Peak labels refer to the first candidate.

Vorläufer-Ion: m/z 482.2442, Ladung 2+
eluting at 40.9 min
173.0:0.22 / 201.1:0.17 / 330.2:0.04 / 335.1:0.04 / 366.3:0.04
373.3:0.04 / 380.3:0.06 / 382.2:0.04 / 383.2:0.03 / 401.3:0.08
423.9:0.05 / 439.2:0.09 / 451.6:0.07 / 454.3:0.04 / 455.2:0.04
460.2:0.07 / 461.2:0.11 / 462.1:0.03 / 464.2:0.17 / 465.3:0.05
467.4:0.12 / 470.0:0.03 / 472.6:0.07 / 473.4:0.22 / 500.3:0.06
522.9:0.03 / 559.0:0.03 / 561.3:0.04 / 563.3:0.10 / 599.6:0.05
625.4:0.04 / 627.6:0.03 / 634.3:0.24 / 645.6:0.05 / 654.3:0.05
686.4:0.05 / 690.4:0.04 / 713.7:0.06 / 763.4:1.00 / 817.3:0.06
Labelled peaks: 335.1: y3 +GMK; 464.2: y4 +E; 563.3: y5 +V; 634.3: y6 +A; 763.4: y7 +E; 382.2: y7 2+; 201.1: b2 +SI; 330.2: b3 +E; 401.3: b4 +A; 500.3: b5 +V; 686.4: b7 +EG; 817.3: b8 +M; 173.0: a2; 473.4: p-H2O 2+; 465.3: y4 isotope
Top hit: SIEAVEGMK - firm
Precursor mass error: -0.5 ppm
Cleavages seen: 7 of 8
From protein: C4-dicarboxylate transport protein (dctA, P96603)
Residues: 407-415
Protein's organism: Bacillus subtilis
Order not fixed by the main ion series: S1-I2

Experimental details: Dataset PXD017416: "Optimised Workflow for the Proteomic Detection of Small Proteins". Species: Bacillus subtilis subsp. subtilis str. 168. Conditions of this sample: strain: 168 trp+; material: cells; extract: Lys-C digest; method: LTQ Orbitrap Elite, CID. The peptide ions were fragmented by CID. Expect fragment mass errors of up to 0.5 m/z.